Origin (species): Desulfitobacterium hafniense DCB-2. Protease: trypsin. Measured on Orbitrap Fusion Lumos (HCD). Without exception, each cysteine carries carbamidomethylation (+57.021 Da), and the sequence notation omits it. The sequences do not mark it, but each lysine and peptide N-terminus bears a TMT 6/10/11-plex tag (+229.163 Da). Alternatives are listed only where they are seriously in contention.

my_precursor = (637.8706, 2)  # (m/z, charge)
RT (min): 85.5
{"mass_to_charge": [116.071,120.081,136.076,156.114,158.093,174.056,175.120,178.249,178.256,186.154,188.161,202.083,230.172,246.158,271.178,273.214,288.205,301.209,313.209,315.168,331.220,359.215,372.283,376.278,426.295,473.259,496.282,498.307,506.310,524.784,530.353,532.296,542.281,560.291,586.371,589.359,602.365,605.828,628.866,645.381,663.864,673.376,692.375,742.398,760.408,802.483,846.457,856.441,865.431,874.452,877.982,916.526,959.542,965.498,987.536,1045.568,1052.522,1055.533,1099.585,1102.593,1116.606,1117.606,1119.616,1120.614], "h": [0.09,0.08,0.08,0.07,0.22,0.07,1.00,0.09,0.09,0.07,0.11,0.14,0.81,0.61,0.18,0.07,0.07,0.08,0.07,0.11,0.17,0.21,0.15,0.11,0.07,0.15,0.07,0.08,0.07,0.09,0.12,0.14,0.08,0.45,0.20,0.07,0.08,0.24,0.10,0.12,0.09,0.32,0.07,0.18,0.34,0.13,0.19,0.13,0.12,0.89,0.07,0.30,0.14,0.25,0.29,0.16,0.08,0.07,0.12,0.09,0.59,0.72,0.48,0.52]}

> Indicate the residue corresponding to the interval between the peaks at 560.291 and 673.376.
gap=113.085; residue=leucine or isoleucine (L/I); residue mass=113.084

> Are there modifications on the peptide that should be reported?
No, there is none to report.

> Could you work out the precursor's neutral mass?
Applying (m/z − 1.00728) × 2 yields 1273.727 Da.

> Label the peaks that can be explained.
- 175.12: y1
- 874.45: b6
- 230.17: cleaved tag
- 560.29: b3
- 760.41: b5
- 673.38: b4
- 916.53: y8
- 987.54: b7
- 158.09: y1-NH3
- 359.22: b1
- 846.46: a6
- 742.40: b5-H2O
- 271.18: y2-NH3
- 331.22: a1
- 473.26: b2
- 959.54: a7
- 202.08: internal-NS
- 532.30: a3
- 856.44: b6-H2O
- 802.48: y7
- 645.38: a4
- 315.17: internal-NSL
- 628.87: parent-H2O++
- 542.28: b3-H2O
- 498.31: y4-NH3
- 602.37: y5
- 288.21: y2

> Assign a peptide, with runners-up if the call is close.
{"ENSLSNLLR": "firm, 99%"}

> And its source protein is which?
Uncharacterized protein (Dhaf_3035, B8FZZ7), residues 105 to 113.

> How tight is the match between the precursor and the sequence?
Calculated m/z 637.8669 implies an error of +5.8 ppm.